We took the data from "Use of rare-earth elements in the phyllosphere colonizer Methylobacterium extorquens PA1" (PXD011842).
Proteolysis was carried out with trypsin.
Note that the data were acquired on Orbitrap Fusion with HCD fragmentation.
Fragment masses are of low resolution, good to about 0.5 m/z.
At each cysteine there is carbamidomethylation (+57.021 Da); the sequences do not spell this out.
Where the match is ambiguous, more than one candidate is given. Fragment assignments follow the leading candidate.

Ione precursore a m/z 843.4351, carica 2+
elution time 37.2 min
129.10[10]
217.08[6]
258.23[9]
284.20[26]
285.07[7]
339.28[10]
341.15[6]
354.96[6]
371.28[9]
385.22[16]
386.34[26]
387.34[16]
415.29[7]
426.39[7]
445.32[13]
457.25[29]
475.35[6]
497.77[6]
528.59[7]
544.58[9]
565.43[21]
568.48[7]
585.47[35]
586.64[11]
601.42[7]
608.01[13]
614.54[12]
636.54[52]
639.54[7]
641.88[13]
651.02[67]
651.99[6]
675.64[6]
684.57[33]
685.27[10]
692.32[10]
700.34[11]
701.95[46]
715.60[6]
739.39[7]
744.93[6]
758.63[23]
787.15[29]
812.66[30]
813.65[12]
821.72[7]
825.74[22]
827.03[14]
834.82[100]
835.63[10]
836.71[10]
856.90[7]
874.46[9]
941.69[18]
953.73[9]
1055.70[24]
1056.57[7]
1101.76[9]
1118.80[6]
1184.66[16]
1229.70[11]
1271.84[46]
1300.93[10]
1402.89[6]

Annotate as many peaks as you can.
  386.34 y4
  457.25 y5 +A
  585.47 y6 +Q
  684.57 y7 +V
  812.66 y8 +K
  941.69 y9 +E
  1055.70 y10 +N
  528.59 y10++
  1184.66 y11 +E
  1271.84 y12 +S
  636.54 y12++
  1402.89 y13 +M
  701.95 y13++
  758.63 y14++ +I
  787.15 y15++ +G
  284.20 b3 +LGI
  415.29 b4 +M
  874.46 b8
  1101.76 b10 +KV
  1229.70 b11 +Q
  1300.93 b12 +A
  651.02 b12++
  568.48 y6-NH3
  834.82 precursor-H2O++
  586.64 y6 M+1
  813.65 y8 M+1
  1056.57 y10 M+1

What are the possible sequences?
LGIMSENEKVQAGGPR
Conf.: high

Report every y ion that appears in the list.
y4, y5, y6, y7, y8, y9, y10, y11, y12, y13, y14 and y15.

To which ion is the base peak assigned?
m/z 834.82, ion precursor-H2O++, the whole peptide after loss of water.